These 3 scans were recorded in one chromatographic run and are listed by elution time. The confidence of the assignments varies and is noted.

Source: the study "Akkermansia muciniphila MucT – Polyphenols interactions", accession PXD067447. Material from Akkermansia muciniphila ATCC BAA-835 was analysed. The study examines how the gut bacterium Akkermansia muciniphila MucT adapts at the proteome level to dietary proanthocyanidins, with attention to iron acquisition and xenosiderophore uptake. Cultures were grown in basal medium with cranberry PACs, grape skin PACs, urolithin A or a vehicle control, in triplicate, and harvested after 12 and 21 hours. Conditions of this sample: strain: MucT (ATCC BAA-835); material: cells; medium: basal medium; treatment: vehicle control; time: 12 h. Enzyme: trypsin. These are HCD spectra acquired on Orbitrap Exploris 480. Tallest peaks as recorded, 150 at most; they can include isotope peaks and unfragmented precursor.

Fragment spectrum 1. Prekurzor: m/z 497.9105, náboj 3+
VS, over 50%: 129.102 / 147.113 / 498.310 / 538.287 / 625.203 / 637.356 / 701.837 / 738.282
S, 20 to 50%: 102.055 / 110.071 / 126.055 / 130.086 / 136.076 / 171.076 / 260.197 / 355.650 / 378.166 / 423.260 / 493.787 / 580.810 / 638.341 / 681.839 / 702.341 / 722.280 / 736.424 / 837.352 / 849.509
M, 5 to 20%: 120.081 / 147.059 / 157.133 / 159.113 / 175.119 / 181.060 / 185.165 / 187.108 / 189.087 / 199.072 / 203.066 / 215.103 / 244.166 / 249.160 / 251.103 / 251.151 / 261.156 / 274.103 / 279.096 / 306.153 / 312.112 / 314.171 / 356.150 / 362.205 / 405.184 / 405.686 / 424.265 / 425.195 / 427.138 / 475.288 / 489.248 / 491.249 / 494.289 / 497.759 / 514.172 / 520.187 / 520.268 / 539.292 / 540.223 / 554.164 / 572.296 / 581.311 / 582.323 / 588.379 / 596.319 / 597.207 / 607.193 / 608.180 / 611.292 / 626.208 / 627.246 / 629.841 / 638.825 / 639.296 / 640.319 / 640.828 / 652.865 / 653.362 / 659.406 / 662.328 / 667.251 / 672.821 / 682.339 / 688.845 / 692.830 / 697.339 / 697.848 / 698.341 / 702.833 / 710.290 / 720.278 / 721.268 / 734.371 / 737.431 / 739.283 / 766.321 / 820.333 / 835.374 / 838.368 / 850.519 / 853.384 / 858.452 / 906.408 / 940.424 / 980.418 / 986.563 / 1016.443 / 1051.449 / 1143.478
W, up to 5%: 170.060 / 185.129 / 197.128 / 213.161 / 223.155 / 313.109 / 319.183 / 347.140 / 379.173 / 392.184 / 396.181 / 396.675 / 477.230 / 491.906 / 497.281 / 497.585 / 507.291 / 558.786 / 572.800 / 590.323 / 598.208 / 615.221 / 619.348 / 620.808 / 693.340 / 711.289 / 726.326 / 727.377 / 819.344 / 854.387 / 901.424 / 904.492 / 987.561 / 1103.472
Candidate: ESDC[Propionamide]HLVVDYLK - fairly confident
Error: +1.4 ppm
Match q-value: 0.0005
Labelled peaks: 102.055: a1; 110.071: imm H; 129.102: y1-H2O; 130.086: y1-NH3; 136.076: imm Y; 147.113: y1; 185.165: internal-LV-CO; 187.108: internal-VD-CO; 189.087: a2; 199.072: b2-H2O; 203.066: internal-SD; 213.161: internal-LV; 215.103: internal-VD; 223.155: internal-HL-CO; 251.103: internal-DY-CO; 251.151: internal-HL; 260.197: y2; 279.096: internal-DY; 312.112: internal-C[Propionamide]H; 313.109: b5-H2O++; 314.171: internal-VVD; 319.183: y5++; 378.166: internal-VDY; 392.184: internal-DYL; 423.260: y3; 424.265: y3 isotope; 425.195: internal-C[Propionamide]HL; 427.138: internal-DC[Propionamide]H; 491.249: internal-VDYL; 491.906: precursor-H2O+++; 493.787: y8++; 494.289: y8++ isotope; 514.172: internal-SDC[Propionamide]H; 538.287: y4; 539.292: y4 isotope; 540.223: internal-DC[Propionamide]HL; 572.296: y9-NH3++; 572.800: y9-NH3++ isotope; 580.810: y9++; 581.311: y9++ isotope; 619.348: y5-H2O; 625.203: b5-H2O; 626.208: b5-H2O isotope; 637.356: y5; 681.839: y11++; 682.339: y11++ isotope; 736.424: y6; 737.431: y6 isotope; 738.282: b6-H2O; 739.283: b6-H2O isotope; 837.352: b7-H2O; 849.509: y7; 850.519: y7 isotope; 986.563: y8; 987.561: y8 isotope; 1051.449: b9-H2O

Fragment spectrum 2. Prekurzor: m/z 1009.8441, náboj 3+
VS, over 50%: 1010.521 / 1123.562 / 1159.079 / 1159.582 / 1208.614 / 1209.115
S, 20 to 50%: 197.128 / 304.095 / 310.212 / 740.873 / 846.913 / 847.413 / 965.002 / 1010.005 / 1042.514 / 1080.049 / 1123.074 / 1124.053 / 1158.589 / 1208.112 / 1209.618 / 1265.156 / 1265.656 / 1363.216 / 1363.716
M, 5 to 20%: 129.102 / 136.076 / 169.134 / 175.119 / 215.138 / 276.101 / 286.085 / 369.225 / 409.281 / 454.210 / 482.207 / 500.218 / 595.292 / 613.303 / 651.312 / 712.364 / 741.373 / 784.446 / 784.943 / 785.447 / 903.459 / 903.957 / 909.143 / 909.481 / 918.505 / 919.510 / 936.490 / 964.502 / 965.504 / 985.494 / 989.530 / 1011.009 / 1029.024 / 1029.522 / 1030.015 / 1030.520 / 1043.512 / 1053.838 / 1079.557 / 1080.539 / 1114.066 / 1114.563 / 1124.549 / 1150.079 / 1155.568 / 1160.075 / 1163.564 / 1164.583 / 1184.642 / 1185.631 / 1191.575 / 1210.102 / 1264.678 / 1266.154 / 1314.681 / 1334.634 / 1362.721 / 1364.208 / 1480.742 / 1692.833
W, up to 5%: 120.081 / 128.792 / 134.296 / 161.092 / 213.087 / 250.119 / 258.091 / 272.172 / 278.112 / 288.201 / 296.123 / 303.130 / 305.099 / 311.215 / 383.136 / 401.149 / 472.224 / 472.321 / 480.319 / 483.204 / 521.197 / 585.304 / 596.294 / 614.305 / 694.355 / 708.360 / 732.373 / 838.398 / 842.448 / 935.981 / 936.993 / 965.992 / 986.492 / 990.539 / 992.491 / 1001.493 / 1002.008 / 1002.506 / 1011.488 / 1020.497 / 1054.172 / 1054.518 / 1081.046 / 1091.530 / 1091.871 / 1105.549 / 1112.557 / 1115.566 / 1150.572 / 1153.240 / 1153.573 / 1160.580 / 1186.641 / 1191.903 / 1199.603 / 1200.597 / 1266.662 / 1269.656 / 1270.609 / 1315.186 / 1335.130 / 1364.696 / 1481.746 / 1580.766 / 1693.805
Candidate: EC[Propionamide]PVIVASTEGGMDIEEVAATRPEAIIR - leaning
Labelled peaks: 175.119: y1; 276.101: a2; 286.085: b2-H2O; 288.201: y2; 304.095: b2; 305.099: b2 isotope; 310.212: internal-PVI; 311.215: internal-PVI isotope; 383.136: b3-H2O; 401.149: b3; 409.281: internal-PVIV; 472.224: a4; 472.321: y4; 480.319: internal-PVIVA; 482.207: b4-H2O; 500.218: b4; 585.304: a5; 595.292: b5-H2O; 596.294: b5-H2O isotope; 613.303: b5; 614.305: b5 isotope; 694.355: b6-H2O; 712.364: b6; 784.446: y14++; 784.943: y14++ isotope; 785.447: y14++ 2nd isotope; 935.981: y17++; 936.490: y17++ isotope; 936.993: y17++ 2nd isotope; 964.502: y18++; 965.002: y18++ isotope; 965.504: y18++ 2nd isotope; 1020.497: y19-NH3++; 1029.024: y19++; 1079.557: y20++; 1080.049: y20++ isotope; 1114.066: y21-H2O++; 1114.563: y21-H2O++ isotope; 1123.074: y21++; 1150.079: y22-NH3++; 1150.572: y22-NH3++ isotope; 1158.589: y22++; 1199.603: y23-NH3++; 1208.112: y23++; 1208.614: y23++ isotope; 1209.115: y23++ 2nd isotope; 1209.618: y23++ 3rd isotope; 1264.678: y24++; 1362.721: y26++

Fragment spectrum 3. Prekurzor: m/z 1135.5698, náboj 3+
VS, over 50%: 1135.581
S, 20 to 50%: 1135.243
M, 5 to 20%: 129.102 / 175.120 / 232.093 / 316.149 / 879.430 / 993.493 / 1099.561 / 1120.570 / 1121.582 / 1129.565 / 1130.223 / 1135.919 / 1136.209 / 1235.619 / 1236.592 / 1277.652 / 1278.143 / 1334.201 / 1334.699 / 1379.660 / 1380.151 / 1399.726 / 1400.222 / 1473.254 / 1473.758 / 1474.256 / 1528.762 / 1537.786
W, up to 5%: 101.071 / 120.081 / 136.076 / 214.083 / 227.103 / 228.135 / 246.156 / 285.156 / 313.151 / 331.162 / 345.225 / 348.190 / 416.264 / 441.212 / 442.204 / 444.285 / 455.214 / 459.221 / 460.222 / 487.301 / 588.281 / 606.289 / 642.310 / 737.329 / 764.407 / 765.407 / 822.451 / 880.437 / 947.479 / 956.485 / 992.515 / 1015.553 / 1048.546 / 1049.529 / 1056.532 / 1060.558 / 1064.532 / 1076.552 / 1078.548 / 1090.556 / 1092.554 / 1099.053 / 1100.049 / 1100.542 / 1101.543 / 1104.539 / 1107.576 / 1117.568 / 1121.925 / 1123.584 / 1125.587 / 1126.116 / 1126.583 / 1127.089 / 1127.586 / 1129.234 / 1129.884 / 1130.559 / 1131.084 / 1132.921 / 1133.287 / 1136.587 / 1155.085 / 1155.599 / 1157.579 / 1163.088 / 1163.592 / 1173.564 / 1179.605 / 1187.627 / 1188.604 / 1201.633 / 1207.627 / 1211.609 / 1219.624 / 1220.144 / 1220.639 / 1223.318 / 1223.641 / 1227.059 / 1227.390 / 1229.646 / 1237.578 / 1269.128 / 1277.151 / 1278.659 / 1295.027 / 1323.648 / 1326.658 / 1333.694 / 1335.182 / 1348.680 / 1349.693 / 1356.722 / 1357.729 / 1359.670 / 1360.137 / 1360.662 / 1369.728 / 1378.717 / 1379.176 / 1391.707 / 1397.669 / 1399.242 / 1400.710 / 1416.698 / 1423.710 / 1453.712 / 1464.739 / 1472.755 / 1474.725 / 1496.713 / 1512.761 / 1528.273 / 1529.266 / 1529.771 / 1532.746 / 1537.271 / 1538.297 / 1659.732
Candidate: SGSVQFMIDLQ[Deamidated]TGQKTGLYLDQLDNYAAVAR isolated at M+1 - tentative; SGSVQFMIDLQTGQ[Deamidated]KTGLYLDQLDNYAAVAR isolated at M+1 - doubtful
Labelled peaks (best match): 101.071: imm Q; 120.081: imm F; 136.076: imm Y; 175.120: y1; 214.083: b3-H2O; 228.135: internal-VQ; 232.093: b3; 246.156: y2; 313.151: b4-H2O; 331.162: b4; 345.225: y3; 416.264: y4; 441.212: b5-H2O; 459.221: b5; 487.301: y5; 588.281: b6-H2O; 606.289: b6; 737.329: b7; 764.407: y7; 765.407: y7 isotope; 879.430: y8; 880.437: y8 isotope; 947.479: y17-NH3++; 992.515: y9; 1048.546: y19++; 1076.552: b20-NH3++; 1090.556: y20-NH3++; 1099.053: y20++; 1099.561: y20++ isotope; 1120.570: y10; 1121.582: y10 isotope; 1129.234: precursor-H2O+++; 1129.565: precursor-H2O+++ isotope; 1135.243: precursor+++; 1135.581: precursor+++ isotope; 1135.919: precursor+++ 2nd isotope; 1155.085: y21-NH3++; 1163.592: y21++; 1211.609: y22-NH3++; 1220.144: y22++; 1220.639: y22++ isotope; 1235.619: y11; 1269.128: y23-NH3++; 1277.652: y23++; 1278.143: y23++ isotope; 1334.201: y24++; 1334.699: y24++ isotope; 1348.680: y12; 1349.693: y12 isotope; 1399.726: y25++; 1400.222: y25++ isotope; 1464.739: y26-NH3++; 1473.254: y26++; 1473.758: y26++ isotope; 1474.256: y26++ 2nd isotope; 1528.273: y27-H2O++; 1528.762: y27-NH3++; 1529.266: y27-NH3++ isotope; 1529.771: y27-NH3++ 2nd isotope; 1537.271: y27++